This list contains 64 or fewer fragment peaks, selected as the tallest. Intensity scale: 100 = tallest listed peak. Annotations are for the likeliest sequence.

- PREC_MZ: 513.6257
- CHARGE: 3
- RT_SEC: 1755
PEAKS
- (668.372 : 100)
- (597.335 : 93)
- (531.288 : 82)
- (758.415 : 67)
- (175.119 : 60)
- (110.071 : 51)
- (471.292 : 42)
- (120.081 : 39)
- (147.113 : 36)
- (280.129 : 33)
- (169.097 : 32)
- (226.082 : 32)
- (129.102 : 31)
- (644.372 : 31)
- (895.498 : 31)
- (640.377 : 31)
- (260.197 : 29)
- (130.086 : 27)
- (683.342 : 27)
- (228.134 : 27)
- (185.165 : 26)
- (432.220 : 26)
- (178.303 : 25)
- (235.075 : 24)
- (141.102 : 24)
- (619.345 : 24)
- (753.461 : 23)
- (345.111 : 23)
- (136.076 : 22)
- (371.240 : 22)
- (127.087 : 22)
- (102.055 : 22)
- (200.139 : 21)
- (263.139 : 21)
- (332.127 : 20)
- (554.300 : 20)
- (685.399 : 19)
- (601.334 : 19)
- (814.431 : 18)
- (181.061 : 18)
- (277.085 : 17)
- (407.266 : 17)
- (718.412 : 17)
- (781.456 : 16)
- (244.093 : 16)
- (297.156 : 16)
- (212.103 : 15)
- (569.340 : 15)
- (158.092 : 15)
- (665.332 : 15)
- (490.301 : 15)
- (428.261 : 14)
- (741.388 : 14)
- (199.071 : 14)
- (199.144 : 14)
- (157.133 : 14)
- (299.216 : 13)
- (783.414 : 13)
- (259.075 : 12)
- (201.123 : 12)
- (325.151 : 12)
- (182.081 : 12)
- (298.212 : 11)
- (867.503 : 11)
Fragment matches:
102.055,imm(E)
127.087,b2-NH3^2
158.092,y1-NH3
175.119,y1
371.240,b3
432.220,y3
531.288,y4
569.340,a5
597.335,b5
640.377,a6
644.372,y5
668.372,b6
741.388,y6-NH3
753.461,a7
758.415,y6
781.456,b7
867.503,a8
895.498,b8
Matches: {"RLTPEAINIVQER": 0.99}
Modifications: none
Monoisotopic mass: 1537.8576 Da
Error: -1.5 ppm
Neutral mass: 1537.855 Da
Termini: one end was not made by the enzyme
Residues whose order the peaks leave open: R1-T3, P4-E5, Q11-E12

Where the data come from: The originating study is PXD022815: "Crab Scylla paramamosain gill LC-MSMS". The biological source of the sample is Scylla paramamosain. Gill proteins extracted with 8 M urea and sonication, cleaned up, separated by SDS-PAGE in five fractions, in-gel trypsin digestion, fractions pooled; C18 nanoLC with 194 min gradient on Orbitrap Fusion Lumos, DDA HCD; MaxQuant LFQ. Digestion: trypsin. The measurements used Orbitrap Fusion Lumos as the mass spectrometer and HCD for fragmentation.